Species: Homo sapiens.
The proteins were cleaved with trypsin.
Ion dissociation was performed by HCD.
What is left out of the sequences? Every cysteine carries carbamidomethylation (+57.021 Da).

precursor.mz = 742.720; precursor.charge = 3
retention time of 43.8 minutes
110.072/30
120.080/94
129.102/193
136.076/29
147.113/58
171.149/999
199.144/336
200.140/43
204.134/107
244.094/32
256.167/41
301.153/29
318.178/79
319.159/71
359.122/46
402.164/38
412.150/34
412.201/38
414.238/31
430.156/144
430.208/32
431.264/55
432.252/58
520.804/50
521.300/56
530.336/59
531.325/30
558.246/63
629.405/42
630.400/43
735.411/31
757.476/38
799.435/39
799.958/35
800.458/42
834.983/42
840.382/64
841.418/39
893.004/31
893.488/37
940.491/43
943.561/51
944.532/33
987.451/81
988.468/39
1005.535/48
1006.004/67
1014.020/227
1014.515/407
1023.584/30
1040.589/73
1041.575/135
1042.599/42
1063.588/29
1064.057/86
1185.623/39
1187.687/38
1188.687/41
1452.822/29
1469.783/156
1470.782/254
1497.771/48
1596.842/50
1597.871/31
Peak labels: y_1 +K = 147.113, y_2 +G = 204.134, y_3 +N = 318.178, y_4 +L = 431.264, y_5 +V = 530.336, y_6 +V = 629.405, y_8 +WQ[Deamidated] = 944.532, y_9 +P = 1041.575, y_9 2+ = 521.300, y_13 = 1470.782, y_19 2+ = 1014.515, y_20 2+ +V = 1064.057, b_2 +VV = 199.144, b_3 +G = 256.167, y_1-H2O = 129.102, y_3-NH3 = 301.153, y_4-NH3 = 414.238, y_19-NH3 2+ = 1006.004, a_2 = 171.149, internal-AK = 200.140, internal-GGE = 244.094, internal-GGED = 359.122, internal-PGQF = 430.208, imm. F = 120.080
Leading candidate: VVGGEDAKPGQFPWQ[Deamidated]VVLNGK
How sure: probable
Modified residues: deamidation on Q15
Calculated monoisotopic mass: 2225.1481 Da
Bonds covered: 12 of 20
From protein: Coagulation factor IX (F9, P00740)
Protein's organism: Homo sapiens
Observed mass: 2225.138 Da
Order taken from the database: G4-K8, P9-F12, W14-Q15